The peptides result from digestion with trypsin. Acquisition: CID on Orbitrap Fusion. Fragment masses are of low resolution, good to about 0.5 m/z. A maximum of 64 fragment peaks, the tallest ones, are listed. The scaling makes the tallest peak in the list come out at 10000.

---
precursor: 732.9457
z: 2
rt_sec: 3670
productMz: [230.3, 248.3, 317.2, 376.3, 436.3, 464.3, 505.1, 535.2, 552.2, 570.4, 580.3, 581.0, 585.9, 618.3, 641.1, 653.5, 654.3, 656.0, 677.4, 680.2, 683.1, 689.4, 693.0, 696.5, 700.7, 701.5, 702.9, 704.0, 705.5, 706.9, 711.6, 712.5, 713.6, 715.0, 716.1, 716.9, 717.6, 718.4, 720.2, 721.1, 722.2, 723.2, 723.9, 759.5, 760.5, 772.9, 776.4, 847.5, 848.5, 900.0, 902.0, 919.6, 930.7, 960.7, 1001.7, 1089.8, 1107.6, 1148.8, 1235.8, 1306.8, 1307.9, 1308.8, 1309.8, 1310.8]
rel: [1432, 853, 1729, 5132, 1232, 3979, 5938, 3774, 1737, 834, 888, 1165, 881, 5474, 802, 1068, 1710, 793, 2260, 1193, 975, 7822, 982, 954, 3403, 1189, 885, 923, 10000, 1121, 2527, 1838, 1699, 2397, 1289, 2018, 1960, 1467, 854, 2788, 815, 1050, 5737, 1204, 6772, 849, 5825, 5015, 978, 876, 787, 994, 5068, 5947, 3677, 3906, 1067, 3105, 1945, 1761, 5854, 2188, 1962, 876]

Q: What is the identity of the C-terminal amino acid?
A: Residue: lysine (K).

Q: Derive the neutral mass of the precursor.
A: Multiplying (m/z − 1.00728) by 2 gives a neutral mass of 1463.877 Da.

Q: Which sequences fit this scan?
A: (+229.16)-SFAK(+42.01)AAIEK(+229.16)
Posterior probability: 0.99

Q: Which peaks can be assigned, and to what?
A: 376.3 y1; 505.1 y2; 618.3 y3; 689.4 y4; 760.5 y5; 930.7 y6; 1001.7 y7; 1148.8 y8; 317.2 b1; 464.3 b2; 535.2 b3; 705.5 b4; 776.4 b5; 847.5 b6; 960.7 b7; 1089.8 b8; 759.5 b5-NH3; 436.3 a2; 723.9 precursor-H2O(2+); 848.5 b6 13C

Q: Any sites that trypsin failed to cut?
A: None present.

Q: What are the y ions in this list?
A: y1, y2, y3, y4, y5, y6, y7 and y8.